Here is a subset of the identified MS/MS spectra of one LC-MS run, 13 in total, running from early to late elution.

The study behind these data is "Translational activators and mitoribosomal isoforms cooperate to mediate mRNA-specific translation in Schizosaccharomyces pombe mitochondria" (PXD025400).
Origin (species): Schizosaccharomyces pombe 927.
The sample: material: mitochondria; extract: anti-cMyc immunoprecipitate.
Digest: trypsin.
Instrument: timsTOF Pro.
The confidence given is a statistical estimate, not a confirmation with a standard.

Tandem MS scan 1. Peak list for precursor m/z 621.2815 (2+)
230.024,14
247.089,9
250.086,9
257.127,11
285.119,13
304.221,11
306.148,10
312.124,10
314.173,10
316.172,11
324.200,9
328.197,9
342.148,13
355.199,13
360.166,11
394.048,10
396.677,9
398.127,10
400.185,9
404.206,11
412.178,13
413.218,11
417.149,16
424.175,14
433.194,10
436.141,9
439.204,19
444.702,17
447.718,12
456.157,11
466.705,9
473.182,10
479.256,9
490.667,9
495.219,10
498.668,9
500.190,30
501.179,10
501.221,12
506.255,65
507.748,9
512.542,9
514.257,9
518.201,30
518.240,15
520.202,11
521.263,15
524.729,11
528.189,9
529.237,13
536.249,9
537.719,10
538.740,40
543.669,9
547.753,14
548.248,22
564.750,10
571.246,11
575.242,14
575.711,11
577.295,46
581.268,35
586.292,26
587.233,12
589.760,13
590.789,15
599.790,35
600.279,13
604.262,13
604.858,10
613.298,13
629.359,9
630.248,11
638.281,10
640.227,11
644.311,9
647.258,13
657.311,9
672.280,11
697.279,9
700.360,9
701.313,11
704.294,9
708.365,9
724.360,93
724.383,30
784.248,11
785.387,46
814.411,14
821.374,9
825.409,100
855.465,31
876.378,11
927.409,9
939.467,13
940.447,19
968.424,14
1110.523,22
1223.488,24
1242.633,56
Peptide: MGNNTFASSNAK
Match probability: 0.99
Not ruled out: none close
Identified fragments: 404.206 = y8-H2O^2, 417.149 = b4, 500.190 = b5-H2O, 501.179 = b5-NH3, 506.255 = y5, 518.201 = b5, 518.240 = y10-H2O^2, 577.295 = y6, 647.258 = b6-H2O, 724.360 = y7, 825.409 = y8, 939.467 = y9, 1110.523 = y11

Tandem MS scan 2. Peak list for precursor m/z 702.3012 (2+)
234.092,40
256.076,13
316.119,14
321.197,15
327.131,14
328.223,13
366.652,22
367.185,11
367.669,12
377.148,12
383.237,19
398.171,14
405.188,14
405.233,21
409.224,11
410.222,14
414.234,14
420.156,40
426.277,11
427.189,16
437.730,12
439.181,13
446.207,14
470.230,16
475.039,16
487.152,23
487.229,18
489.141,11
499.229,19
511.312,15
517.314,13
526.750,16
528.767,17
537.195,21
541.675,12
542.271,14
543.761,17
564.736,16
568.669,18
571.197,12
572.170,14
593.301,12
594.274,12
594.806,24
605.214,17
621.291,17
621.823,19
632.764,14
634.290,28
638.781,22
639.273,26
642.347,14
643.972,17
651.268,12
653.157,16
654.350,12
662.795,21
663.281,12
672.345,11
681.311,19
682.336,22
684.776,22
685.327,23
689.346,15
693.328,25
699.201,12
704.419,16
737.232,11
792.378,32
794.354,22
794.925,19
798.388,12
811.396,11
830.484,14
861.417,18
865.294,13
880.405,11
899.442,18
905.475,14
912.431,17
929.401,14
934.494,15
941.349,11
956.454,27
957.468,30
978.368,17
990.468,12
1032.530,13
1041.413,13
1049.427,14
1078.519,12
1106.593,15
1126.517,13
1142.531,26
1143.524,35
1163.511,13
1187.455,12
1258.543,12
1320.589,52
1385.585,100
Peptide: C(cam)TGEGTM(ox)EIYAR
Match probability: 0.90
Not ruled out: none close
Identified fragments: 234.092 = a2, 409.224 = y3, 487.152 = b5-H2O, 798.388 = y6, 899.442 = y7, 956.454 = y8, 1142.531 = y10

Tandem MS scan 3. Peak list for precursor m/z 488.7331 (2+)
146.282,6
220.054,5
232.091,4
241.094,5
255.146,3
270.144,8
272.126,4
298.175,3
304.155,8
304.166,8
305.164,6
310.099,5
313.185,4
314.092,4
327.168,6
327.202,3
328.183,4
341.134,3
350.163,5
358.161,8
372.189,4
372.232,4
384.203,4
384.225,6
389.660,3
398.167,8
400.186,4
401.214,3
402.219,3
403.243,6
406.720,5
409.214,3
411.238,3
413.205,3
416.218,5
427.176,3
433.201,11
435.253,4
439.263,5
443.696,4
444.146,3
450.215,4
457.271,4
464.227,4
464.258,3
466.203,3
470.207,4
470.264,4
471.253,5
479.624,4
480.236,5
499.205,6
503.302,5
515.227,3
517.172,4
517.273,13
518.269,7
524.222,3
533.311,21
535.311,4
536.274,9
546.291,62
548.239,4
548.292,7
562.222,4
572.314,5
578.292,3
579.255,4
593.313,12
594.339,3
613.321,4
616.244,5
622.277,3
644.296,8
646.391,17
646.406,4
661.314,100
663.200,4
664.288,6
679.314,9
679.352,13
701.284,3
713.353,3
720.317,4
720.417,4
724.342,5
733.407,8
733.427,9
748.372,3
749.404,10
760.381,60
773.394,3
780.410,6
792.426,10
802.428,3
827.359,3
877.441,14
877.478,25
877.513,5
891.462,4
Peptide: DTVDIEER
Match probability: 0.99
Not ruled out: none close
Identified fragments: 304.166 = y2, 358.161 = DIE internal, 372.189 = y6-NH3^2, 433.201 = y3, 546.291 = y4, 644.296 = y5-NH3, 661.314 = y5, 760.381 = y6

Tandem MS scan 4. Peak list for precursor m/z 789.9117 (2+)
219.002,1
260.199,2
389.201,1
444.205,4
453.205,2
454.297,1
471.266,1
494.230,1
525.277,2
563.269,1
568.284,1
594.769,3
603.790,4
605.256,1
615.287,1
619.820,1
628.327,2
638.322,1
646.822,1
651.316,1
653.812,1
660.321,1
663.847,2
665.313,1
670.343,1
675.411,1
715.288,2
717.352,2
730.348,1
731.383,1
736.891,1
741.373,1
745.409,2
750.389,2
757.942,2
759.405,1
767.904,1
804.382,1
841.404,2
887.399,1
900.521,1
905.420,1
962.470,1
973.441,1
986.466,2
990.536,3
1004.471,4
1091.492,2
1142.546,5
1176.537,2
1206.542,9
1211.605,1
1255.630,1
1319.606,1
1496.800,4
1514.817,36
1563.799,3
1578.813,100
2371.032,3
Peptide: VM(ox)RADGTGTVSDIIK
Match probability: 0.90
Not ruled out: none close
Identified fragments: 260.199 = y2, 444.205 = b9-H2O^2, 453.205 = b9^2, 494.230 = b10-NH3^2, 525.277 = b5-CH4SO, 594.769 = b12-H2O^2, 651.316 = b13-H2O^2, 660.321 = b13^2, 731.383 = y14-H2O^2, 804.382 = b8, 887.399 = b9-H2O, 905.420 = b9, 986.466 = b10-H2O, 990.536 = y10, 1004.471 = b10, 1142.546 = b12-CH4SO, 1206.542 = b12, 1255.630 = b13-CH4SO, 1319.606 = b13, 1578.813 = prec

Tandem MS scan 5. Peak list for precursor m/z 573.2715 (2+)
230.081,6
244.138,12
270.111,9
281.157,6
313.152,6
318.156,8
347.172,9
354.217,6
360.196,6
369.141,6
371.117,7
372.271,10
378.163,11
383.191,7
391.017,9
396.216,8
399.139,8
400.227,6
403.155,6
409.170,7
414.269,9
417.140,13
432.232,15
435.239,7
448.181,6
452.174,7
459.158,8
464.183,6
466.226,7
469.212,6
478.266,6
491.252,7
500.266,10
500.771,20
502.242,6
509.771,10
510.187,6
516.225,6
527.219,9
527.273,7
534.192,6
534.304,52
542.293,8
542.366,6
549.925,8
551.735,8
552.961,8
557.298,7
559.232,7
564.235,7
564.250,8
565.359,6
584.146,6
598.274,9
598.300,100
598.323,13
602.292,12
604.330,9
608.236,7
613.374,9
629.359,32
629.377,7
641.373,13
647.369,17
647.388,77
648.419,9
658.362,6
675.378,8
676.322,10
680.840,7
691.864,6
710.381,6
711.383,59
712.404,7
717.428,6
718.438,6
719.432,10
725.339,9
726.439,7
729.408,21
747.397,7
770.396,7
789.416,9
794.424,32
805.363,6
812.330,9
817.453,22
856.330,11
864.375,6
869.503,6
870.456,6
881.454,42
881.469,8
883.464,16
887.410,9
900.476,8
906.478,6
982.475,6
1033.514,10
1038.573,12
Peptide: EASM(ox)IYM(ox)LR
Match probability: 0.90
Not ruled out: none close
Identified fragments: 270.111 = b3-H2O, 417.140 = b4-H2O, 435.239 = y3, 534.304 = y4-CH4SO, 598.300 = y4, 647.388 = y5-CH4SO, 711.383 = y5, 794.424 = y6-CH4SO, 881.454 = y7-CH4SO

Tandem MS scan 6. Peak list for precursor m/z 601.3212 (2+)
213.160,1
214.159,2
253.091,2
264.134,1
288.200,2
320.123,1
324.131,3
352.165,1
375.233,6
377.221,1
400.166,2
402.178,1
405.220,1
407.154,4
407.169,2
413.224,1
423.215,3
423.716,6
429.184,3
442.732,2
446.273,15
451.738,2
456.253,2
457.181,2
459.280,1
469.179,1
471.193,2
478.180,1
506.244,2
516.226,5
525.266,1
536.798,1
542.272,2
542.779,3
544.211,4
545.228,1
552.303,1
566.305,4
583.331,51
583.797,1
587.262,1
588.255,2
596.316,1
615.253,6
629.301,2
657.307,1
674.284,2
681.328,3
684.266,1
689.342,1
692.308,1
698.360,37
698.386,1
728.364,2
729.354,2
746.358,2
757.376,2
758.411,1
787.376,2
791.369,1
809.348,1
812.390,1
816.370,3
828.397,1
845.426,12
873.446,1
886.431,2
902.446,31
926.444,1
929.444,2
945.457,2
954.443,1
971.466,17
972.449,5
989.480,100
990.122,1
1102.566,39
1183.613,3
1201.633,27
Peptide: VLSGFDHASLR
Match probability: 0.99
Not ruled out: none close
Identified fragments: 213.160 = b2, 253.091 = DH internal, 288.200 = y2, 320.123 = GFD internal, 324.131 = DHA internal, 375.233 = y3, 407.154 = SGFD internal, 423.215 = y7^2, 446.273 = y4, 457.181 = GFDH internal, 542.779 = y10-H2O^2, 566.305 = y5-NH3, 583.331 = y5, 681.328 = y6-NH3, 698.360 = y6, 828.397 = y7-NH3, 845.426 = y7, 902.446 = y8, 971.466 = y9-H2O, 972.449 = y9-NH3, 989.480 = y9, 1102.566 = y10, 1201.633 = prec

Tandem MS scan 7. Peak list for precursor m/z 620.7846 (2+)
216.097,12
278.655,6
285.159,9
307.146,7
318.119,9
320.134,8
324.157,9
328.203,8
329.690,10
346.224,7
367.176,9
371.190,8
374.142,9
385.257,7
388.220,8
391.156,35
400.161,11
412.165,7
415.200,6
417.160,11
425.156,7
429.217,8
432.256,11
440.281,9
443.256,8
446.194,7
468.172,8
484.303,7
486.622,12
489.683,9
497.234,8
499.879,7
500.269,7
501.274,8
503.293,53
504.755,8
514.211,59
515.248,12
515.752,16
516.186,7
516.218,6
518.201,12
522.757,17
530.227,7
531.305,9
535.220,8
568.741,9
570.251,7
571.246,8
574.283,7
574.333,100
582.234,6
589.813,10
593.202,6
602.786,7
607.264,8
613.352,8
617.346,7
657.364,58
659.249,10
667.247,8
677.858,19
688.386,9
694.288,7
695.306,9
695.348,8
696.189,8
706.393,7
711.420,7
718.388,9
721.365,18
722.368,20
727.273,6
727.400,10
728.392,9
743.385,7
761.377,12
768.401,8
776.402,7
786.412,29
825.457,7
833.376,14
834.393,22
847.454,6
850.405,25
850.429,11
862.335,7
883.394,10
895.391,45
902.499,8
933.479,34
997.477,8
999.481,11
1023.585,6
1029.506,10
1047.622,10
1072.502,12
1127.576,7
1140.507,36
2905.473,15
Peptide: NEFEM(ox)AASGLR
Match probability: 0.99
Not ruled out: none close
Identified fragments: 216.097 = a2, 391.156 = b3, 432.256 = y4, 503.293 = y5, 574.333 = y6, 657.364 = y7-CH4SO, 667.247 = b5, 721.365 = y7, 786.412 = y8-CH4SO, 833.376 = y8-NH3, 850.405 = y8, 933.479 = y9-CH4SO, 997.477 = y9

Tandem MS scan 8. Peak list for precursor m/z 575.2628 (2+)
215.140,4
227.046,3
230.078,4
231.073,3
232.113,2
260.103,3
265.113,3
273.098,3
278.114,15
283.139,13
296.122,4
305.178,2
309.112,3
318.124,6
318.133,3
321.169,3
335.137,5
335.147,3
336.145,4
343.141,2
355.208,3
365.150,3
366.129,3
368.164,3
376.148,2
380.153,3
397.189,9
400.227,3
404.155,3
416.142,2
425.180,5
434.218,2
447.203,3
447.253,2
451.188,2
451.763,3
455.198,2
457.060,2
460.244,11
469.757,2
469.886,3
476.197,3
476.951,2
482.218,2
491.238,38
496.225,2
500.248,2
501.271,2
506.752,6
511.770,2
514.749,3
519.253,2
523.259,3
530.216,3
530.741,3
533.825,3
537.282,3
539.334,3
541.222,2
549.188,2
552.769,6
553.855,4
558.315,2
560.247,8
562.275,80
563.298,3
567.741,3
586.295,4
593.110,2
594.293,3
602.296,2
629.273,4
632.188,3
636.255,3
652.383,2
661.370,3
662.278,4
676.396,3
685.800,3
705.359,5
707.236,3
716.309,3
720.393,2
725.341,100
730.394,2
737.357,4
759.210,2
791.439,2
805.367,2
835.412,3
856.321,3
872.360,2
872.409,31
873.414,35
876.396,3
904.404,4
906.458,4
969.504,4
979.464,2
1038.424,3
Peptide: GGYFYAGVC(cam)R
Match probability: 0.99
Not ruled out: none close
Identified fragments: 260.103 = b3-H2O, 278.114 = b3, 318.124 = y2-NH3, 335.147 = y2, 397.189 = a4, 425.180 = b4, 434.218 = y3, 491.238 = y4, 562.275 = y5, 716.309 = b7, 725.341 = y6, 872.409 = y7

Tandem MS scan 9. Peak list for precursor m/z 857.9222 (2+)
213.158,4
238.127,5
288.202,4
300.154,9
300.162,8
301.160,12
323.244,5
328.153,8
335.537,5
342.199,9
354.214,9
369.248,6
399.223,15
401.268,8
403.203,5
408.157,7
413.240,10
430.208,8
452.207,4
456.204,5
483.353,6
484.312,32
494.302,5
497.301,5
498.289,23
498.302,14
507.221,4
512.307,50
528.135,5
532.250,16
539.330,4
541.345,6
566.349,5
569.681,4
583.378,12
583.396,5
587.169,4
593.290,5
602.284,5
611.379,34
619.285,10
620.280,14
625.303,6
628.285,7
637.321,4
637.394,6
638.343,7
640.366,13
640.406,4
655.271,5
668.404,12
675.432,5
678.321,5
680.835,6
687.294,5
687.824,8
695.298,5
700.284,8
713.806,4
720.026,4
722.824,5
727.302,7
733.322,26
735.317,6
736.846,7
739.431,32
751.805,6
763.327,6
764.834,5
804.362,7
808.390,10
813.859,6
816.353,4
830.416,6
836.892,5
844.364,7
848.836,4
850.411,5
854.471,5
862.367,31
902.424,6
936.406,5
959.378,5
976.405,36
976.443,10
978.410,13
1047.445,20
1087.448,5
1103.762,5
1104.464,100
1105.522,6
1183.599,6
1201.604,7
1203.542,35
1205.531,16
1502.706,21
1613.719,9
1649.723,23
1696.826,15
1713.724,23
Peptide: VLEGLVGANENSENNR
Match probability: 0.99
Not ruled out: none close
Identified fragments: 213.158 = b2, 300.154 = LEG internal, 342.199 = b3, 399.223 = b4, 403.203 = y3, 413.240 = LEGL internal, 484.312 = a5, 494.302 = b5-H2O, 512.307 = b5, 532.250 = y4, 583.378 = a6, 611.379 = b6, 619.285 = y5, 640.406 = a7, 668.404 = b7, 678.321 = y13-H2O^2, 733.322 = y6, 739.431 = b8, 808.390 = y15^2, 844.364 = y7-H2O, 862.367 = y7, 959.378 = y8-NH3, 976.405 = y8, 1047.445 = y9, 1087.448 = y10-NH3, 1104.464 = y10, 1183.599 = b12, 1203.542 = y11, 1502.706 = y14

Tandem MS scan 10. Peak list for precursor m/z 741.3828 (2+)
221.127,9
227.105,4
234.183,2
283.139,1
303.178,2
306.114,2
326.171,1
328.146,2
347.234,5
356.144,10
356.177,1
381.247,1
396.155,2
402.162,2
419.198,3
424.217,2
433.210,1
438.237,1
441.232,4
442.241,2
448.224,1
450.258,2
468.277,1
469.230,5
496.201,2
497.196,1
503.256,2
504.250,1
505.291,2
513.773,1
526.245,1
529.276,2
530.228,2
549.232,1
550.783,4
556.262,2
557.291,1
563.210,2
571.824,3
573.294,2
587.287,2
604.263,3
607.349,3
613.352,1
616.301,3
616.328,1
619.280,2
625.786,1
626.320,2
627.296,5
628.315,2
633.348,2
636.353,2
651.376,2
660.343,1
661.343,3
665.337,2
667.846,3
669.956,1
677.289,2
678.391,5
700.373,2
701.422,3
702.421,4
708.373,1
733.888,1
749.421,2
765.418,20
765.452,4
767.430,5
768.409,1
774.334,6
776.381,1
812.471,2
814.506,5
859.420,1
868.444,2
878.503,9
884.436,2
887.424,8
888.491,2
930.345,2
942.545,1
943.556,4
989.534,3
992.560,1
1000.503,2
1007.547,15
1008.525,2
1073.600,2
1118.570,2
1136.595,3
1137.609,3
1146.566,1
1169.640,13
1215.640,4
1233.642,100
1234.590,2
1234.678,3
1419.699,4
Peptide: FTPEEISAM(ox)ILSK
Match probability: 0.99
Not ruled out: none close
Identified fragments: 221.127 = a2, 227.105 = PE internal, 306.114 = SAM(ox) internal, 347.234 = y3, 356.144 = PEE internal, 419.198 = ISAM(ox) internal, 469.230 = PEEI internal, 556.262 = PEEIS internal, 604.263 = b5, 607.349 = y5, 627.296 = PEEISA internal, 667.846 = y12^2, 678.391 = y6, 701.422 = y7-CH4SO, 765.418 = y7, 814.506 = y8-CH4SO, 878.503 = y8, 989.534 = y9-H2O, 1007.547 = y9, 1118.570 = y10-H2O, 1136.595 = y10, 1169.640 = y11-CH4SO, 1215.640 = y11-H2O, 1233.642 = y11

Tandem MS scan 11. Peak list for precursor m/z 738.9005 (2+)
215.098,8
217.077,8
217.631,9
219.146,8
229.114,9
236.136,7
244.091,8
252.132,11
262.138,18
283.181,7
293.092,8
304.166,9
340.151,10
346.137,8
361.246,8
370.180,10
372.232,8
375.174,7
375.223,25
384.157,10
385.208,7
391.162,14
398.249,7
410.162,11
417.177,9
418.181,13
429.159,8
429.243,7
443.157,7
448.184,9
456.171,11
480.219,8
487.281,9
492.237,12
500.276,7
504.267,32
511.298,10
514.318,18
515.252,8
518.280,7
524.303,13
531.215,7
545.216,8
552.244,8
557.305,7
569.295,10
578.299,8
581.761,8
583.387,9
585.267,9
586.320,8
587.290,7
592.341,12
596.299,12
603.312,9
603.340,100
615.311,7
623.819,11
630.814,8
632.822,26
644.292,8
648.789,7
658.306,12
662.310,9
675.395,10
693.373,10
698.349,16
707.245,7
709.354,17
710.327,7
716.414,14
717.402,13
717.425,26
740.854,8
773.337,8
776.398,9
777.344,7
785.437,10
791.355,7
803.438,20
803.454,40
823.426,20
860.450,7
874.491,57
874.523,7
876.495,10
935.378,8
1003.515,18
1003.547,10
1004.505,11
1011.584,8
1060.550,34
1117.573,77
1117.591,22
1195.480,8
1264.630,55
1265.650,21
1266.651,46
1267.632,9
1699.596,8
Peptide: LVFGGEASLVELDK
Match probability: 0.99
Not ruled out: none close
Identified fragments: 244.091 = GGE internal, 262.138 = y2, 304.166 = VFG internal, 375.223 = y3, 391.162 = FGGE internal, 504.267 = y4, 603.312 = b6, 603.340 = y5, 623.819 = y12-H2O^2, 632.822 = y12^2, 716.414 = y6, 785.437 = y7-H2O, 803.454 = y7, 874.491 = y8, 1003.515 = y9, 1060.550 = y10, 1117.573 = y11, 1264.630 = y12

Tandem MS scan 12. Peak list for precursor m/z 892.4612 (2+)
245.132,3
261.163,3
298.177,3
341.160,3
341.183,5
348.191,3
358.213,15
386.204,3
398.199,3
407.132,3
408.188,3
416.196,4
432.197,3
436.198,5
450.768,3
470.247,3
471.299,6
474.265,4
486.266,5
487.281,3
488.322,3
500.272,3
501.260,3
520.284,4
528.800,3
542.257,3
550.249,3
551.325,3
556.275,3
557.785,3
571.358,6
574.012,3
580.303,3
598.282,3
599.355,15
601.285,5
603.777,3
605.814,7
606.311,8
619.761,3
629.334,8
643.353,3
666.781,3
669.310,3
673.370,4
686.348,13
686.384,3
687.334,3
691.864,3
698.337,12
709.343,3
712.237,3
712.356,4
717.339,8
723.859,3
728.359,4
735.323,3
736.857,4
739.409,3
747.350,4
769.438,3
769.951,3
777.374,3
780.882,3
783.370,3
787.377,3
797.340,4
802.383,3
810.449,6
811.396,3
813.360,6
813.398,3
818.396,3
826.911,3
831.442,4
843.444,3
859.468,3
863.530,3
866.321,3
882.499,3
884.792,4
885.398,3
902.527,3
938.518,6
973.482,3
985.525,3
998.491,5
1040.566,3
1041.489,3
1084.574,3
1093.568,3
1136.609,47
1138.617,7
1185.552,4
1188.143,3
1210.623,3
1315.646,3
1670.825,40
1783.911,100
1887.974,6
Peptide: IPFIQSTLADYVSSDK
Match probability: 0.99
Not ruled out: none close
Identified fragments: 358.213 = b3, 436.198 = y4, 471.299 = b4, 486.266 = PFIQ internal, 571.358 = a5, 599.355 = b5, 686.384 = b6, 698.337 = y6, 769.438 = b7-H2O, 787.377 = y14^2, 813.360 = y7, 826.911 = y15-H2O^2, 882.499 = b8-H2O, 1185.552 = y11, 1670.825 = y15, 1783.911 = prec

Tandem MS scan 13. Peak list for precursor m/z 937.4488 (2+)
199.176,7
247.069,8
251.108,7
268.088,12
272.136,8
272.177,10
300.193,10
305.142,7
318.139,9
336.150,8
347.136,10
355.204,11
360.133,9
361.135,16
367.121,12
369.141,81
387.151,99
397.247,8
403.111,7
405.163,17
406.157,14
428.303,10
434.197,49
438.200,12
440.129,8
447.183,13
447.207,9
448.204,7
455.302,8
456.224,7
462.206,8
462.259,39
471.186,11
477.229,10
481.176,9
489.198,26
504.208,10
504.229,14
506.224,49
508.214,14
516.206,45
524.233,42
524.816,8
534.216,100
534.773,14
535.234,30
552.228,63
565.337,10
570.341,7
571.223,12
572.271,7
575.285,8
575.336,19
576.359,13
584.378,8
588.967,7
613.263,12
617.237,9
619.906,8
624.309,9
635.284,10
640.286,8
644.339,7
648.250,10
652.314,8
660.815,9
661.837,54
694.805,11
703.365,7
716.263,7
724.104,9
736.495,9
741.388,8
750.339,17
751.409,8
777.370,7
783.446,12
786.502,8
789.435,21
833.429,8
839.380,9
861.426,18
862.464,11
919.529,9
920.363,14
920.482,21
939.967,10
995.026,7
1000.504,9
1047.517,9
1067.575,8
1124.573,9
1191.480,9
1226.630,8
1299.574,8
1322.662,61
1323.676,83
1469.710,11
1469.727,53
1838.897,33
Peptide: TDSTFPTGFMDVISVEK
Match probability: 0.90
Not ruled out: none close
Identified fragments: 300.193 = VIS internal, 387.151 = b4-H2O, 405.163 = b4, 462.259 = y4, 524.233 = a5, 534.216 = b5-H2O, 552.228 = b5, 575.336 = y5, 661.837 = y12^2, 750.339 = b7, 777.370 = y14-NH3^2, 789.435 = y7, 920.482 = y8, 1124.573 = y10, 1299.574 = b12, 1322.662 = y12, 1323.676 = y12 M+1, 1469.727 = y13